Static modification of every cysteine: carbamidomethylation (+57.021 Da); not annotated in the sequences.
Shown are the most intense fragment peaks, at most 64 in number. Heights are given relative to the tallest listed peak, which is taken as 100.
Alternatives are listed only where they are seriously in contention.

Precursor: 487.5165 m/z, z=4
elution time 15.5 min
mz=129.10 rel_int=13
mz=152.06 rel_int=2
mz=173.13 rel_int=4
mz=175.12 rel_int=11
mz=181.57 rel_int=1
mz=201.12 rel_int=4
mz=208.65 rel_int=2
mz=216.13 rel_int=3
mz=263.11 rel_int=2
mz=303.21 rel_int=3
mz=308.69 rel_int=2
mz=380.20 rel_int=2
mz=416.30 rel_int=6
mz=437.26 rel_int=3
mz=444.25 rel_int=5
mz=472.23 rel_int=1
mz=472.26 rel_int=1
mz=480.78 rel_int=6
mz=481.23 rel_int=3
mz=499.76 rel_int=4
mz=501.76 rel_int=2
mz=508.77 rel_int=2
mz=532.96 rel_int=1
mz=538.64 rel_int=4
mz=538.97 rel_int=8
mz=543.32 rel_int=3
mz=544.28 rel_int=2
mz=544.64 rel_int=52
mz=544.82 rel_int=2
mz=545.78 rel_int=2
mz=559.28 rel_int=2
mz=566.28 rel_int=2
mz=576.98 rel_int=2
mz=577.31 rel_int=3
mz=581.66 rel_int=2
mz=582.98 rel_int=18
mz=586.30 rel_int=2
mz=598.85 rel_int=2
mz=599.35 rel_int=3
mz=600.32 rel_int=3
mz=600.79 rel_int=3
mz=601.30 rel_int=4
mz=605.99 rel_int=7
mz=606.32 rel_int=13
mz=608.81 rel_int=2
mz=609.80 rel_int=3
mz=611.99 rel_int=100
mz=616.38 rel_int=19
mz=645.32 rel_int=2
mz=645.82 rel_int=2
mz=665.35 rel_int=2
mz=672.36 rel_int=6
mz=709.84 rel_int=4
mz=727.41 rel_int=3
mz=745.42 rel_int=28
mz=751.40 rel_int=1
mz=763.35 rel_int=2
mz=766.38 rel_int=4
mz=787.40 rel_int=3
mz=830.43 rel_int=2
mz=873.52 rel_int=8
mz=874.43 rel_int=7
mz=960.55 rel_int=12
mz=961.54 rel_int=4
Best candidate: ISDIRNCKSKEAEIKR, 99%
Mods: only the fixed ones
Error: +0.1 ppm
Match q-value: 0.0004
Residues whose order the peaks leave open: I4-C7, A12-E13
Assigned peaks:
y1: 175.12
y2: 303.21
y3: 416.30
y3++: 208.65
y5: 616.38
y5++: 308.69
y6: 745.42
y7: 873.52
y7++: 437.26
y8: 960.55
y8++: 480.78
y9++: 544.82
y13+++: 544.64
y14+++: 582.98
y15+++: 611.99
b2: 201.12
b13++: 766.38
y5-NH3: 599.35
y6-H2O: 727.41
y12-NH3++: 751.40
a2: 173.13
int. KS: 216.13

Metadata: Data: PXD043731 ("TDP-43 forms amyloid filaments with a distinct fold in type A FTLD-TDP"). The sample analysed here came from Homo sapiens. Cleaved with chymotrypsin. Fragmentation was carried out by HCD, with Orbitrap Eclipse as the instrument.